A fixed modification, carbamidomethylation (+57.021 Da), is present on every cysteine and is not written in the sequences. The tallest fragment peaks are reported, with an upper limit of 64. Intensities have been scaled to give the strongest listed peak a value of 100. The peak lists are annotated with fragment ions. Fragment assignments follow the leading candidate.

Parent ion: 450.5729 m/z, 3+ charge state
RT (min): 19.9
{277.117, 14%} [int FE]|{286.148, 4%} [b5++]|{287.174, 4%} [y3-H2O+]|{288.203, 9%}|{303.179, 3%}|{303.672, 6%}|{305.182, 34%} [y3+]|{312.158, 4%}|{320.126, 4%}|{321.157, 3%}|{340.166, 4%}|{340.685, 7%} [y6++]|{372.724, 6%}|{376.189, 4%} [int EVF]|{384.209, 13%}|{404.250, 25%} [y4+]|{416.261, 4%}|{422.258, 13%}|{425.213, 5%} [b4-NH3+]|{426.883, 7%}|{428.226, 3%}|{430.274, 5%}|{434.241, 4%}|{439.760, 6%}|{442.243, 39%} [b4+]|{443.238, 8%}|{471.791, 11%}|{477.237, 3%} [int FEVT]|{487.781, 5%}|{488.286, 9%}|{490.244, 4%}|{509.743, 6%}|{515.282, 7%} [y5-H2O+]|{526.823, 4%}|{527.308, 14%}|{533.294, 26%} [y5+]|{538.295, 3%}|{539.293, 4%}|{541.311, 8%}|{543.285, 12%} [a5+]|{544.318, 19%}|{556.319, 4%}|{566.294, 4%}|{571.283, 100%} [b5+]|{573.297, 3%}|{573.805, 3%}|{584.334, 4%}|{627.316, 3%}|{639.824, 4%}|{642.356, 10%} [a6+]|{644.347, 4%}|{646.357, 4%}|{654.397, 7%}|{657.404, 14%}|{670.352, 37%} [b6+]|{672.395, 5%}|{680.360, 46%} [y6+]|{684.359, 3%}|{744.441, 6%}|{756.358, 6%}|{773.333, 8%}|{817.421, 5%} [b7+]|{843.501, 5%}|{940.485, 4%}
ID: RVADEVFEVTGK [99%]
PTMs: none | Precursor mass error: -1.3 ppm | Intensity explained: 58% | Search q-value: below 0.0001 | Observed mass: 1348.697 Da | Residues the ladder does not order: R1-D4, T10-K12

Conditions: Origin (species): Myxococcus xanthus. Recorded for this sample: material: cells; treatment: biotin 100 µM and cephalexin 35 µg/ml; time: 4 h; medium: 1% CTT liquid medium; extract: streptavidin enrichment of biotinylated proteins, on-bead tryptic digest. The sample was digested using trypsin. MS/MS on Orbitrap Exploris 480, fragmentation by HCD.